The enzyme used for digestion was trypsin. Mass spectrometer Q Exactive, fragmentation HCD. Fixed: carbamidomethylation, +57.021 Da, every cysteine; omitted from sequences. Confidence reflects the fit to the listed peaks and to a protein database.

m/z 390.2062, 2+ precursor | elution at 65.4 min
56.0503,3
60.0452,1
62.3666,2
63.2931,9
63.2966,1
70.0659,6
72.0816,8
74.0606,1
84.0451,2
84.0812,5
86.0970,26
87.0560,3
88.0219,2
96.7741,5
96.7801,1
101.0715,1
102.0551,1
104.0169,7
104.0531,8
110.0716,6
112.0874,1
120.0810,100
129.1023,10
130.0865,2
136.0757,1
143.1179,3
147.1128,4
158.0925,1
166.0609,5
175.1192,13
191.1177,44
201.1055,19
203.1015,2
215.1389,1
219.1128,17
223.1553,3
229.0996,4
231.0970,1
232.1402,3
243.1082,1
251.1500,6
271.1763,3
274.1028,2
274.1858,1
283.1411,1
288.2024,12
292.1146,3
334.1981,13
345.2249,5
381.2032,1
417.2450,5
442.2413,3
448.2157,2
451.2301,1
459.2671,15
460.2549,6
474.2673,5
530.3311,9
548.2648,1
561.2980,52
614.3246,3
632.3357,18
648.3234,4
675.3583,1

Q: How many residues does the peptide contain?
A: 7 residues in total.

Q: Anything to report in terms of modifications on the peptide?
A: None.

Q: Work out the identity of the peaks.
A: 175.1192 y1; 288.2024 y2; 417.2450 y3; 474.2673 y4; 561.2980 y5; 632.3357 y6; 219.1128 b2; 158.0925 y1-NH3; 271.1763 y2-NH3; 614.3246 y6-H2O; 191.1177 a2; 381.2032 p-H2O 2+; 274.1028 int. SGE; 60.0452 imm(S); 84.0451 imm(E-H2O); 86.0970 imm(L/I); 102.0551 imm(E); 112.0874 imm(R-NH3); 120.0810 imm(F)

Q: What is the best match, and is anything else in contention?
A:
#1 FASGELR - 99%

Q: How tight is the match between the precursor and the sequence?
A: By calculation the m/z is 390.2060, which means an error of +0.6 ppm.

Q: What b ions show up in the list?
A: b2.